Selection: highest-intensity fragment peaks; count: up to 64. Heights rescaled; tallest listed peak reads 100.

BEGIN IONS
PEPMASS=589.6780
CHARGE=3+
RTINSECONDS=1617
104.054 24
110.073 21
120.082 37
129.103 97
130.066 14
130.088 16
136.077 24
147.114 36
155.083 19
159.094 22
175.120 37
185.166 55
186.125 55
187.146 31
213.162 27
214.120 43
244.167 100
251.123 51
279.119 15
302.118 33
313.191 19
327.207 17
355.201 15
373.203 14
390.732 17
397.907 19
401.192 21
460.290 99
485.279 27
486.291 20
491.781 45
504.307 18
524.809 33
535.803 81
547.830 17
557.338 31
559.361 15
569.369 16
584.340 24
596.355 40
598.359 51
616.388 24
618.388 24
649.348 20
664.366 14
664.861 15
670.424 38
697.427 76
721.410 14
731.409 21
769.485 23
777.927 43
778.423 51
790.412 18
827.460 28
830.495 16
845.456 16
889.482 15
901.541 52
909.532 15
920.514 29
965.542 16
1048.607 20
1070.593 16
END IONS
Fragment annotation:
244.17	y2
129.10	y1-H2O
535.80	y10(2+)
697.43	b7
598.36	b6
670.42	y6
120.08	b3-H2O(2+)
147.11	y1
302.12	int. PGM[+15.9949]
557.34	y5
485.28	b5
104.05	immonium M
769.49	y7
486.29	y4
130.09	y1-NH3
1070.59	y10
355.20	y3-H2O
373.20	y3
First choice: GAKDILVPGM[+15.9949]VIAIEPK
Chance of being right: 0.99
Lower-ranked matches: nothing close
Modified residues: oxidation on M10
Formula: C80H139N19O23S
Theoretical neutral mass: 1766.0012 Da
Intensity explained: 37%
Bonds covered: 10 of 16
From protein: Creatinase/Aminopeptidase P/Spt16, N-terminal (DEACI_0686, A0A8S0XV61)
Measured neutral mass: 1766.012 Da
Order not fixed by the main ion series: G1-I5, P8-M10
Looks chimeric with: NVVLDKKFGSPLITNDGVTIAR, charge 4, m/z 590.09; its peaks: y1 175.12, b2 214.12, b3 313.19, y4 460.29, y5 559.36, y7 731.41, y8 845.46

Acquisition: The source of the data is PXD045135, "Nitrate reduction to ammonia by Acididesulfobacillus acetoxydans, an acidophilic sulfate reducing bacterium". Organism of origin: Acididesulfobacillus acetoxydans. The sample: strain: DSM 29876; material: cells; medium: anoxic basal medium with glycerol and yeast extract; time: mid-exponential phase; treatment: sulfate as electron acceptor (20 mM sulfate). enzyme=trypsin. The measurements used Orbitrap Exploris 480 as the mass spectrometer and HCD for fragmentation.